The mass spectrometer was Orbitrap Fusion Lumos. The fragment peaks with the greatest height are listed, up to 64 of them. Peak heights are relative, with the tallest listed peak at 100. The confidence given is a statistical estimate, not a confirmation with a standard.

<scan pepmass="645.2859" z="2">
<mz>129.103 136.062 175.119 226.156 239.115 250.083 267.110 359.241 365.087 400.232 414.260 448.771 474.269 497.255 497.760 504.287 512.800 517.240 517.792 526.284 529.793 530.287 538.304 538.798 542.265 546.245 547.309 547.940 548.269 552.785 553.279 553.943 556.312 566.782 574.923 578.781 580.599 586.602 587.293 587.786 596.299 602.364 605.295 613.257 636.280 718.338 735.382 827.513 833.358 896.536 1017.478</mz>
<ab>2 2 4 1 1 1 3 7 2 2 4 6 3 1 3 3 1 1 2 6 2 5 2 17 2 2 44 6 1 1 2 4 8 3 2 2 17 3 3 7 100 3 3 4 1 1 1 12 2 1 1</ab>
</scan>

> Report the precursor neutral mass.
1288.557 Da, the result of (m/z minus 1.00728) times 2.

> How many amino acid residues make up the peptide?
Peptide length = 10 residues.

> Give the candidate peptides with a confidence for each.
S[Phospho]QS[Phospho]PKKDIAR (confidence 99%)

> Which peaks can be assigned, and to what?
{"175.119": "y1", "226.156": "int. PK", "359.241": "y3", "365.087": "b3-H3PO4", "414.260": "y7²⁺", "448.771": "y8-H3PO4²⁺", "474.269": "y4", "497.760": "y8²⁺", "512.800": "y9-H3PO4²⁺", "552.785": "y9-H2O²⁺", "553.279": "y9-NH3²⁺", "596.299": "precursor-H3PO4²⁺", "602.364": "y5", "636.280": "precursor-H2O²⁺", "718.338": "b6-H3PO4", "827.513": "y7", "833.358": "b7-H3PO4", "896.536": "y8-H3PO4", "1017.478": "b9-H3PO4"}

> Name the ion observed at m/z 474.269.
m/z 474.269 is assigned as y4, that is, the last 4 residues (DIAR), charge 1+.

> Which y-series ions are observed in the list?
y1, y3, y4, y5, y7 and y8.

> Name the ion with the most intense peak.
For m/z 596.299, the assignment is precursor-H3PO4²⁺: the whole peptide after loss of phosphoric acid.

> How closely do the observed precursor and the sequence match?
That is an error of -0.4 ppm, since the calculated m/z is 645.2862.